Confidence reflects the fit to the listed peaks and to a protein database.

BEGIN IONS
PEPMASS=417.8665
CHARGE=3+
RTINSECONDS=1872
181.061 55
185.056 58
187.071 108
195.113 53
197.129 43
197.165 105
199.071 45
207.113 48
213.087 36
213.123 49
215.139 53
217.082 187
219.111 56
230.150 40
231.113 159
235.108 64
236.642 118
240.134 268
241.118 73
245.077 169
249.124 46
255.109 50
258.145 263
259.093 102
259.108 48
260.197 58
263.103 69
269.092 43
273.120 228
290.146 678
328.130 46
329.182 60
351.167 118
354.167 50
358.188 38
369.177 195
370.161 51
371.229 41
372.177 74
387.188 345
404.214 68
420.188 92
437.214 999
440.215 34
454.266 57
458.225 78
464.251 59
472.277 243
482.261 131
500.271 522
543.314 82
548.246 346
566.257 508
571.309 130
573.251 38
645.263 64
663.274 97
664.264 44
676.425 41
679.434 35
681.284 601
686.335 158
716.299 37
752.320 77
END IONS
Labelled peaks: internal AD (187.071); internal DE-CO (217.082); y3(2+) (219.111); a2 (230.150); internal FD-CO (235.108); b2-H2O (240.134); b2-NH3 (241.118); internal DE (245.077); b2 (258.145); internal EE (259.093); internal FD (263.103); y2-NH3 (273.120); y2 (290.146); internal EEI-H2O (354.167); b3-H2O (369.177); b3-NH3 (370.161); internal EEI (372.177); b3 (387.188); y3-NH3 (420.188); y3 (437.214); a4 (472.277); b4-H2O (482.261); b4 (500.271); a5 (543.314); y4-H2O (548.246); y4 (566.257); b5 (571.309); y5-H2O (663.274); y5 (681.284); b6 (686.335); y6 (752.320)
Candidates, best first:
1. KEEIADEFDR - 0.99
PTMs: none; Chemical formula: C53H82N14O21; Calculated mass: 1250.5779 Da; Precursor mass error: -0.2 ppm; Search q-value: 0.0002; Protein: S-adenosylmethionine synthase (metK, Q8KEG7); Observed mass: 1250.578 Da

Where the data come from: The sample analysed here came from Chlorobaculum tepidum TLS. Sample conditions: material: extracellular sulfur globules; time: 20 hours post incubation. Proteolytic enzyme: trypsin. How were the ions fragmented? By HCD.